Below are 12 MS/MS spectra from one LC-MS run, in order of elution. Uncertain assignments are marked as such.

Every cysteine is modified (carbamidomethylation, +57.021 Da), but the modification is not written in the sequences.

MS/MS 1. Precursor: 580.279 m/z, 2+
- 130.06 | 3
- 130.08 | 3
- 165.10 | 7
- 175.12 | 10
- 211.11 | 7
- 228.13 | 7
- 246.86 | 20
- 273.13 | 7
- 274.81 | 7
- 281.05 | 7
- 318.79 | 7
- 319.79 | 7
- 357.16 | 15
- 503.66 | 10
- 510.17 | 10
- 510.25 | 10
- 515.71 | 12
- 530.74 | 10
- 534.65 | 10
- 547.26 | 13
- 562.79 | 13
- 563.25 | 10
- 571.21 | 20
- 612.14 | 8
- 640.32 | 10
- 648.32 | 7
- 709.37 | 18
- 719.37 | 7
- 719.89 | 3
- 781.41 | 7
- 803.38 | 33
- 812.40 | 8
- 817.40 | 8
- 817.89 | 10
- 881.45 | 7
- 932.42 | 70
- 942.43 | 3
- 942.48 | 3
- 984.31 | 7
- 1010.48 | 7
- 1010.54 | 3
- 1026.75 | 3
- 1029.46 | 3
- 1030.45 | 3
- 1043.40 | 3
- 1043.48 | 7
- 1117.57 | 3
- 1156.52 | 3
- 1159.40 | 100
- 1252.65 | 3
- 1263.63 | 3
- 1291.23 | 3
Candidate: VQEYAQEHR
P(correct): 85%
Not ruled out: none
Chemical formula: C49H74N16O17 | Calculated mass: 1158.5418 Da | Bonds covered: 5 of 8 | Measured neutral mass: 1158.543 Da
Assignments:
- y1 +R, 175.12
- y5, 640.32
- y6 +Y, 803.38
- y7 +E, 932.42
- y8 2+ +Q, 530.74
- b2 +VQ, 228.13
- b2-NH3, 211.11

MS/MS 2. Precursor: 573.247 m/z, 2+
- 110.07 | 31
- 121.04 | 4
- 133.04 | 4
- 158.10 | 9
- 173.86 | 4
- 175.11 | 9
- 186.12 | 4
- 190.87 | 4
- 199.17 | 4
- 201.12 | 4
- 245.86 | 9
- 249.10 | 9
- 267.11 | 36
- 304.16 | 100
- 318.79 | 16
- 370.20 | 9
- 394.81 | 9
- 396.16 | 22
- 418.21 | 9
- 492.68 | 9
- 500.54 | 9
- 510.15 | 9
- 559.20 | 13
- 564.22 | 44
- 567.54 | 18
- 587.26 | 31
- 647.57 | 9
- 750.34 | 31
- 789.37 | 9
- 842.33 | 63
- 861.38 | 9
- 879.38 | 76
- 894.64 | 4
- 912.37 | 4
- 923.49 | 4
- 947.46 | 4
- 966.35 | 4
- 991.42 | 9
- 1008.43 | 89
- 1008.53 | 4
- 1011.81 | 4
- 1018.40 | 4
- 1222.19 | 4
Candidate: unassigned
Measured neutral mass: 1144.479 Da

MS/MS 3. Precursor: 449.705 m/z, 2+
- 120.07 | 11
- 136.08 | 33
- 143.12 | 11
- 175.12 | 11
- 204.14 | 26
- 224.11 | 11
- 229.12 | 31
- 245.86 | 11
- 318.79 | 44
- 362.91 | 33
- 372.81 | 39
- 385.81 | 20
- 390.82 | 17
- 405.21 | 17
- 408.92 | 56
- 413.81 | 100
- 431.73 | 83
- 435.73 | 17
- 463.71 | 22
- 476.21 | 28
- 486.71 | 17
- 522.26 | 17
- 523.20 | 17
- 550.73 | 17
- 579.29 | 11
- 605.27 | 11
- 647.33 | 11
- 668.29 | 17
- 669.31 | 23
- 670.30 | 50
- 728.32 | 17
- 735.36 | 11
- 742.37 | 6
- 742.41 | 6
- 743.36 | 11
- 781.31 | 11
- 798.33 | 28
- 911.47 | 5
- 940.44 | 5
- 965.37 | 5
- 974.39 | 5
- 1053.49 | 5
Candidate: unknown
Measured neutral mass: 897.395 Da

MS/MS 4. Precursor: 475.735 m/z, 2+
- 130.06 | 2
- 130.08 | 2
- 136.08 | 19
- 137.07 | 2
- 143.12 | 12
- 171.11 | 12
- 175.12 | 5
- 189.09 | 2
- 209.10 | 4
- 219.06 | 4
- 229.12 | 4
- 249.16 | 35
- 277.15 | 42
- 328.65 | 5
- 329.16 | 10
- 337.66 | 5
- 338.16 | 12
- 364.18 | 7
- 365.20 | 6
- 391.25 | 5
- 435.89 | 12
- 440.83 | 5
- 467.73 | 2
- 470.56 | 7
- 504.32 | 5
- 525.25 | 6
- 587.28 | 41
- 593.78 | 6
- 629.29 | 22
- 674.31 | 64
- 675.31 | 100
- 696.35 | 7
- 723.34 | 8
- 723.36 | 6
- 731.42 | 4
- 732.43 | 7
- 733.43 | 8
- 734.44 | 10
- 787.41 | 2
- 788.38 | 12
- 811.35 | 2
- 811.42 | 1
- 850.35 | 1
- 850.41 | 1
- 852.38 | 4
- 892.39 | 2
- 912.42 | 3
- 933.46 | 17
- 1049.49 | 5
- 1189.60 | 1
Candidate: YLSPEADR
P(correct): 40%
Not ruled out: none
Measured neutral mass: 949.455 Da
Assignments:
- y1 +R, 175.12
- y5, 587.28
- y6 +S, 674.31
- y6 2+, 337.66
- y7 +L, 787.41
- b2 +YL, 277.15
- b3 +S, 364.18
- y6-H2O 2+, 328.65
- a2, 249.16
- imm(Y), 136.08

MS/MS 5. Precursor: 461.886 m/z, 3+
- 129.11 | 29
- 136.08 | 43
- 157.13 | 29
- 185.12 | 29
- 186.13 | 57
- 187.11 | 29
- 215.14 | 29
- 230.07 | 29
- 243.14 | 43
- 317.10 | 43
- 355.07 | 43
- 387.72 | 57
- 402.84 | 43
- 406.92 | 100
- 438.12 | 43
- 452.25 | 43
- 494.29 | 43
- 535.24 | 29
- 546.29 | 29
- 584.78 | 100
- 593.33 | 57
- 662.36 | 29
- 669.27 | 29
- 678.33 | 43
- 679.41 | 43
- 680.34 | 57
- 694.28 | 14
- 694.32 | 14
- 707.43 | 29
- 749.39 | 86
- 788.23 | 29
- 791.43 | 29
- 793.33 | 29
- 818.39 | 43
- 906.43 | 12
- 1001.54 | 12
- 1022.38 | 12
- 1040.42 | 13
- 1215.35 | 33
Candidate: unidentified
Measured neutral mass: 1382.636 Da

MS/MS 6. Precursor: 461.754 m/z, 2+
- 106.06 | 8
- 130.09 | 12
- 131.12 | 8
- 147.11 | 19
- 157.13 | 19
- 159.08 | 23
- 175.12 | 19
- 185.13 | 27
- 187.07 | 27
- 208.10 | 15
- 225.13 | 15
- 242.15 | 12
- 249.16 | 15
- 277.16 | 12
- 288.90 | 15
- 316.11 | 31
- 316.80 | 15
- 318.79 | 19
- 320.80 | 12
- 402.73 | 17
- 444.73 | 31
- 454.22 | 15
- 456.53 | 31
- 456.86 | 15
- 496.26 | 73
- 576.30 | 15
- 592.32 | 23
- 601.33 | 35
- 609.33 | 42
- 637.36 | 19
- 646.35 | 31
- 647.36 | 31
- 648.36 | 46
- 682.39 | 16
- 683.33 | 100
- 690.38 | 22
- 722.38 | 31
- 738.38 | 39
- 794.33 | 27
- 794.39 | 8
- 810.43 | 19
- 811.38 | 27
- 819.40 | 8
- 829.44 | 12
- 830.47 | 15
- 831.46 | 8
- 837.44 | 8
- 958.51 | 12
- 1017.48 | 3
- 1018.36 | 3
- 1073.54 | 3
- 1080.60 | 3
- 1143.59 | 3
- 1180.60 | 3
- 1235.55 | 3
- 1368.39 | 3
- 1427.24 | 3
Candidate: ALELHPDK
P(correct): 55%
Not ruled out: none
Measured neutral mass: 921.493 Da
Assignments:
- y1 +K, 147.11
- y4 +HPD, 496.26
- y5 +L, 609.33
- y6 +E, 738.38
- b2 +AL, 185.13
- y5-NH3, 592.32
- a2, 157.13

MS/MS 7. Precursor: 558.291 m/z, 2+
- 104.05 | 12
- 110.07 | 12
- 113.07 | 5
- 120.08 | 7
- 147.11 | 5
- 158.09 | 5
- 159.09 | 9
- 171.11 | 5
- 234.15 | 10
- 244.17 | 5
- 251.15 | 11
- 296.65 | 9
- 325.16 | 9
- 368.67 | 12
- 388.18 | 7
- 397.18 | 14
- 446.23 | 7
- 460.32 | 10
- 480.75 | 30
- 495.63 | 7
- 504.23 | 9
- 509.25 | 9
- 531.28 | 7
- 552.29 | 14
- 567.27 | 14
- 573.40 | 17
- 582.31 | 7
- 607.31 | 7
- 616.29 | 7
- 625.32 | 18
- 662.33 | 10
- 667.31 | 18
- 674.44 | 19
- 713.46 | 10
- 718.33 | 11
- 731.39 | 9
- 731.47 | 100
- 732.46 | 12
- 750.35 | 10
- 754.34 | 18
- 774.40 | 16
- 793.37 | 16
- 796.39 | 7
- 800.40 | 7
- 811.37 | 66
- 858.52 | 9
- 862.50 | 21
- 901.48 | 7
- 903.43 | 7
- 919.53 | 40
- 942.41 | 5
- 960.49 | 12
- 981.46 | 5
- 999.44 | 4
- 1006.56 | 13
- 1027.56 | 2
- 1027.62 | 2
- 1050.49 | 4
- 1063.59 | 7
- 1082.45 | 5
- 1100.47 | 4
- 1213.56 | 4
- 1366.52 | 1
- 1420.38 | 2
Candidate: LM[+15.9949]KYDKSSK
P(correct): 20%
Not ruled out: M[+15.9949]PCHLILSK with an M+1 precursor (5%)
Measured neutral mass: 1114.567 Da
Assignments under the best match:
- y1 +K, 147.11
- y2 +S, 234.15
- b4, 552.29
- b5 +D, 667.31
- b5-H2O 2+, 325.16
- imm(M), 104.05

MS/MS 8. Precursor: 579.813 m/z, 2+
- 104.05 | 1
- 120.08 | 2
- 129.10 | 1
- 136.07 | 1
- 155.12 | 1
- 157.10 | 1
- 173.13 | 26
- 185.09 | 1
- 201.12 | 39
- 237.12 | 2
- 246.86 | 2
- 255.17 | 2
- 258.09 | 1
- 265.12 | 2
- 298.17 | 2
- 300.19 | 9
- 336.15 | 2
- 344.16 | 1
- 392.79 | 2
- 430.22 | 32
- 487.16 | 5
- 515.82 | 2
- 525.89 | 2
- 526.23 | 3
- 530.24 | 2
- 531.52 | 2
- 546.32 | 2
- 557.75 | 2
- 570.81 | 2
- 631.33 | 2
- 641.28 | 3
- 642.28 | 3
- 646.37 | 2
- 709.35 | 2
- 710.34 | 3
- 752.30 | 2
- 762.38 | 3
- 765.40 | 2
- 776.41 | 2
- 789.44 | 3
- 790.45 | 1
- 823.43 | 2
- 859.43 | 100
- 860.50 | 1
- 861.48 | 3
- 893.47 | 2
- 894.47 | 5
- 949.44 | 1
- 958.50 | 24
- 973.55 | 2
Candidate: SIVPCNDLLK
P(correct): 55%
Not ruled out: none
Measured neutral mass: 1157.611 Da
Assignments:
- y6, 762.38
- y7 +P, 859.43
- y7 2+, 430.22
- y8 +V, 958.50
- b2 +SI, 201.12
- b3 +V, 300.19
- y1-H2O, 129.10
- a2, 173.13
- parent-H2O 2+, 570.81
- int(PC), 258.09
- int(PCND), 487.16

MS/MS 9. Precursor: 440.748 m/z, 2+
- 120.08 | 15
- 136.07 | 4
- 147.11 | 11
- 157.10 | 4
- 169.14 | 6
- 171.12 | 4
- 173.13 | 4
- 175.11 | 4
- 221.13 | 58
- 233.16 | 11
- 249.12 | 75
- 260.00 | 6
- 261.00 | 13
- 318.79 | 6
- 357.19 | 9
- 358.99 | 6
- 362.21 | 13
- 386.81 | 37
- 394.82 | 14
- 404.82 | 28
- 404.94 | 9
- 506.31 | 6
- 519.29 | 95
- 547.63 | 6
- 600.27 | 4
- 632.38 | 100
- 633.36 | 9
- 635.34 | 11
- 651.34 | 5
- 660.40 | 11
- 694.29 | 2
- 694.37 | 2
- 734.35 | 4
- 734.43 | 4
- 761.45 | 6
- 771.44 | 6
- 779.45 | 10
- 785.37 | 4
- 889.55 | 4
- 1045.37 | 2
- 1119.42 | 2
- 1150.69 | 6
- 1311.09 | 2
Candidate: TFLPFQK
P(correct): 25%
Not ruled out: TFIPFQK (25%)
Measured neutral mass: 879.481 Da
Assignments under the best match:
- y1 +K, 147.11
- y4 +PFQ, 519.29
- y5 +L, 632.38
- y6 +F, 779.45
- b2 +TF, 249.12
- b3 +L, 362.21
- a2, 221.13
- imm(F), 120.08

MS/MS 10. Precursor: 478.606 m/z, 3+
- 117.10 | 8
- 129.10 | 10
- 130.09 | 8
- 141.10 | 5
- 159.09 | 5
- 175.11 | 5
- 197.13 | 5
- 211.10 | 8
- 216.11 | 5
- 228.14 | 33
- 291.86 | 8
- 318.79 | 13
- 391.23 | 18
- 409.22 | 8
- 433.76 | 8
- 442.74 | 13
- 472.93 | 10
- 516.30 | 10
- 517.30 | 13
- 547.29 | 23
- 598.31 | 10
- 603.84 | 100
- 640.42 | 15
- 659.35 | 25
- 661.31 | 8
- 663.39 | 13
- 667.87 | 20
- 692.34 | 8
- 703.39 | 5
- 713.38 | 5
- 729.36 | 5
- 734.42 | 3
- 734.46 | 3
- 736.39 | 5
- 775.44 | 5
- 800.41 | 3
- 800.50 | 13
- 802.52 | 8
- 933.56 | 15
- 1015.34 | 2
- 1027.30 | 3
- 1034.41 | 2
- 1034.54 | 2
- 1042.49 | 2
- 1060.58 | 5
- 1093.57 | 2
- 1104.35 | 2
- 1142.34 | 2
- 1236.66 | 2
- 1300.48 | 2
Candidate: VQICMGLLKPFK
P(correct): 95%
Not ruled out: none
Chemical formula: C66H112N16O15S2 | Calculated mass: 1432.7934 Da | Bonds covered: 6 of 11 | Species: Actinidia chinensis | Measured neutral mass: 1432.796 Da
Assignments:
- y3 +PFK, 391.23
- y7, 802.52
- y8 +M, 933.56
- y9 2+ +C, 547.29
- y10 2+ +I, 603.84
- y11 2+ +Q, 667.87
- b2 +VQ, 228.14
- y1-H2O, 129.10
- y1-NH3, 130.09
- y11-NH3 2+, 659.35
- parent-NH3 3+, 472.93

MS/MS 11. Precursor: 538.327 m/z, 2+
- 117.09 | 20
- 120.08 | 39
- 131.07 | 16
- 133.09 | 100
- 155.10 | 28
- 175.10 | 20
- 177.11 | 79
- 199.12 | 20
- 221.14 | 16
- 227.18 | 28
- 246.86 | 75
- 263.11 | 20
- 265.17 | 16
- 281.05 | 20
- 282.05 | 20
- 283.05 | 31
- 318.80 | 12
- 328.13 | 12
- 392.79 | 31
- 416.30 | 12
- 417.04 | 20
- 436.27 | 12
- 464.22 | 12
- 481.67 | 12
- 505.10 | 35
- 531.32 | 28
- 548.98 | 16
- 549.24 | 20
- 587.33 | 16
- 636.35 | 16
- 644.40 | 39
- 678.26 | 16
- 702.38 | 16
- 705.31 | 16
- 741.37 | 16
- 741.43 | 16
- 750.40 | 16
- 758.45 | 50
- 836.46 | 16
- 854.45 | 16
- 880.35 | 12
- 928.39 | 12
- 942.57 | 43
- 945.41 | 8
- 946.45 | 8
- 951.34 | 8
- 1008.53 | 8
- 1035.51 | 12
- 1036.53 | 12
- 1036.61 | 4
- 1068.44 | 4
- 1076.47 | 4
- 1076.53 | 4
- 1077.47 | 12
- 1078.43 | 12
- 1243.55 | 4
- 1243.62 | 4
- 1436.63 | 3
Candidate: no reliable match
Measured neutral mass: 1074.639 Da

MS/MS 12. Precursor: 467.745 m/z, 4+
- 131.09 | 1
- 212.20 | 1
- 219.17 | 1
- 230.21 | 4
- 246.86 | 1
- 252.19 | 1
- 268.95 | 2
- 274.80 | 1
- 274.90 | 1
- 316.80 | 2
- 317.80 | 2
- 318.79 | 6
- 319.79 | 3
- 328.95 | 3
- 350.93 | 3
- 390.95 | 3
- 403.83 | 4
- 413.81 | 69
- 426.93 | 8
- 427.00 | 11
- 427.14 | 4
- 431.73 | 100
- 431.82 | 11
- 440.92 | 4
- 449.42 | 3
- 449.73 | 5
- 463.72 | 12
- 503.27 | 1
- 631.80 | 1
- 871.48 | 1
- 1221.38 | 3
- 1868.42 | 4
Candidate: no confident match
Measured neutral mass: 1866.951 Da

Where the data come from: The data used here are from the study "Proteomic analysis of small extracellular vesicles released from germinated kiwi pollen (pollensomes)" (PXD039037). This one is from Actinidia chinensis. The protein sample was treated with trypsin for digestion. Mass spectrometer: TripleTOF 6600.